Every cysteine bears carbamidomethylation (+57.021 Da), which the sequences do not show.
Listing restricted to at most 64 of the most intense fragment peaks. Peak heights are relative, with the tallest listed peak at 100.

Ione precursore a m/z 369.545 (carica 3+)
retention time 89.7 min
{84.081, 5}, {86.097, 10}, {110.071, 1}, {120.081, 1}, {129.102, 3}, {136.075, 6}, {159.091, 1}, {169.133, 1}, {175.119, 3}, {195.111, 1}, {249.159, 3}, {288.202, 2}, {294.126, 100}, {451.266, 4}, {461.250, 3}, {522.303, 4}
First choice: KLDEVAYIR [very high]
Modified residues: none; Formula: C50H83N13O15; Calculated monoisotopic mass: 1105.6132 Da; From protein: Transcriptional repressor NrdR (nrdR, Q88QI0); Residues: 118-126; Organism: Pseudomonas putida; Neutral mass: 1105.613 Da
Annotation:
L/I immonium 86.097
Y immonium 136.075
K-NH3 immonium 84.081
y4 522.303
y3 451.266
y1 175.119
y2 288.202

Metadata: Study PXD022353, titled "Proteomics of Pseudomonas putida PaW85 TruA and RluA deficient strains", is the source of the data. Origin (species): Pseudomonas putida KT2440. The sample: strain: PaW85 (KT2440 isogenic); material: whole cells; genotype: truA deletion; medium: M9 glucose + casamino acids; time: mid-log phase. Proteolysis was carried out with trypsin. Instrument used: LTQ Orbitrap XL.